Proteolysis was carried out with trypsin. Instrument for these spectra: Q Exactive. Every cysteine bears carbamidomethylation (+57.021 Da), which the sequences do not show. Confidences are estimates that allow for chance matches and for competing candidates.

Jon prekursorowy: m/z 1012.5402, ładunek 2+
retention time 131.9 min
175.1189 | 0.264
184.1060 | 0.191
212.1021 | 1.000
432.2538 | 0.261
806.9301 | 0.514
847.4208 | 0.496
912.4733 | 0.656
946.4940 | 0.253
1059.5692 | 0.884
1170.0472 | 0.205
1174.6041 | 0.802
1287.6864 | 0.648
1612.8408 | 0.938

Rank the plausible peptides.
VTPNPDLLDLVQTADEKR
Certainty: very strong, 99%

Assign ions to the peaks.
* 212.1021 = PN internal
* 1612.8408 = y14
* 1059.5692 = y9
* 1174.6041 = y10
* 912.4733 = y16²⁺
* 1287.6864 = y11
* 806.9301 = y14²⁺
* 847.4208 = y7
* 175.1189 = y1
* 432.2538 = y3
* 946.4940 = y8
* 184.1060 = PN-CO internal

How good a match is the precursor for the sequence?
The expected m/z is 1012.5366, making the error +3.6 ppm.

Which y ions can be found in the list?
y1, y3, y7, y8, y9, y10, y11, y14 and y16.